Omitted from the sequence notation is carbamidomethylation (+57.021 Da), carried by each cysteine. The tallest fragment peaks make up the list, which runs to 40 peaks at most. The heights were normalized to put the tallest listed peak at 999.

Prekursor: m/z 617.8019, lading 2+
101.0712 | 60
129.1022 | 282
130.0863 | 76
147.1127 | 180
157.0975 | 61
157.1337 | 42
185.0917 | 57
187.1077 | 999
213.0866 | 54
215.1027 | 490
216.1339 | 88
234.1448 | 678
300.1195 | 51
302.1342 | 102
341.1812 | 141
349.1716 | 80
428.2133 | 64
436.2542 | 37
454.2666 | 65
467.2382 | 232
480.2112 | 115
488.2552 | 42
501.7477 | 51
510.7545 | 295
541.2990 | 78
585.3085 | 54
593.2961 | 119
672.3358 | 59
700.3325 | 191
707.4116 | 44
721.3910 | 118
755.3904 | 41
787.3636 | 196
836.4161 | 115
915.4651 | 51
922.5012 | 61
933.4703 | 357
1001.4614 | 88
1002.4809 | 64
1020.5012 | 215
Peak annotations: {"y1 +K": 147.1127, "y2 +S": 234.1448, "y3 +D": 349.1716, "y4 +M": 480.2112, "y5 +L": 593.2961, "y6 +K": 721.3910, "y7 +D": 836.4161, "y8 +P": 933.4703, "y8++": 467.2382, "y9 +S": 1020.5012, "y9++": 510.7545, "b2 +DV": 215.1027, "b3 +S": 302.1342, "b7": 755.3904, "b9 +MD": 1001.4614, "y1-H2O": 129.1022, "y1-NH3": 130.0863, "y2-H2O": 216.1339, "y8-H2O": 915.4651, "y9-H2O++": 501.7477, "a2": 187.1077, "SP-CO internal": 157.0975, "SP internal": 185.0917, "PD internal": 213.0866, "SPD internal": 300.1195, "PDK internal": 341.1812, "SPDK internal": 428.2133, "PDKL internal": 454.2666, "DKLM internal": 488.2552, "PDKLM internal": 585.3085, "PDKLMD internal": 700.3325}
Sequence: DVSPDKLMDSK (confidence 99%)
Modified residues: none
Formula: C51H87N13O20S
Theoretical neutral mass: 1233.5911 Da
Mass error: -1.5 ppm
Bonds covered: 9 of 10
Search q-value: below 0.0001
Measured neutral mass: 1233.589 Da
Order not shown by the fragments: D1-V2

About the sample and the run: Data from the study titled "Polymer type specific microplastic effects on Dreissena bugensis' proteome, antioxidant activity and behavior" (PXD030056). The sample was sourced from Dreissena rostriformis bugensis. Sample details: material: digestive gland. Cleavage enzyme: trypsin. What were the spectra measured on? Q Exactive HF-X.